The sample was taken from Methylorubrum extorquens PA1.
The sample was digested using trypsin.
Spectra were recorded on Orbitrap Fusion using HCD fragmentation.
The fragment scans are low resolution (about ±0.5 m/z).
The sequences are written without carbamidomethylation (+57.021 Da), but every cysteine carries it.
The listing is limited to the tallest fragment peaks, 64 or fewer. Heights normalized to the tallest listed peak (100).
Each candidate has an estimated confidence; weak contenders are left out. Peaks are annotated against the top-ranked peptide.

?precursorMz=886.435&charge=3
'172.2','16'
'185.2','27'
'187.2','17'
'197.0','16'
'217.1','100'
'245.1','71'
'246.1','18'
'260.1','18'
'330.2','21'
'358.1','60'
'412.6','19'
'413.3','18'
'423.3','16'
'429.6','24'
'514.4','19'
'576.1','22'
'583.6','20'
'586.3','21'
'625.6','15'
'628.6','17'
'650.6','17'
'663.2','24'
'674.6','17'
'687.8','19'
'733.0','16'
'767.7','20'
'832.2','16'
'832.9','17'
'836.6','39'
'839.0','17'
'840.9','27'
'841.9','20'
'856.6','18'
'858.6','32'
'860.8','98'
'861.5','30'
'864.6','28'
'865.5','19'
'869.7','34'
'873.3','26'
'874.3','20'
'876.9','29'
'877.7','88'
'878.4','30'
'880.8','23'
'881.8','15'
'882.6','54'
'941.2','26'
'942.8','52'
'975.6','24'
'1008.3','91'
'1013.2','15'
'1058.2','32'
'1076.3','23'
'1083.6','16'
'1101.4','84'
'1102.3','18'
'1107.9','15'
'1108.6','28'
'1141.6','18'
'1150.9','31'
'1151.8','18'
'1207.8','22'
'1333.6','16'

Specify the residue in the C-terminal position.
Lysine [K].

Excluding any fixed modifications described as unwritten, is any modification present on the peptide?
No modification to report.

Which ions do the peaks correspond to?
  260.1 y2 +LK
  423.3 y3 +Y
  586.3 y4 +Y
  832.2 y6 +MD
  860.8 y15^2
  942.8 y16^2 +Y
  1008.3 y17^2 +M
  1101.4 y19^2 +SV
  1150.9 y20^2 +V
  767.7 y20^3
  245.1 b2 +MI
  358.1 b3 +L
  625.6 b12^2
  1333.6 y10-H2O
  1141.6 y20-H2O^2
  217.1 a2
  330.2 a3
  880.8 parent-H2O^3

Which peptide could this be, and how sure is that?
MILVSVMYPSGAGTRFDMDYYLK (confident)

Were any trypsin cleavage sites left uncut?
Yes: after R15 (1 in all).

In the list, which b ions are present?
b2, b3 and b12.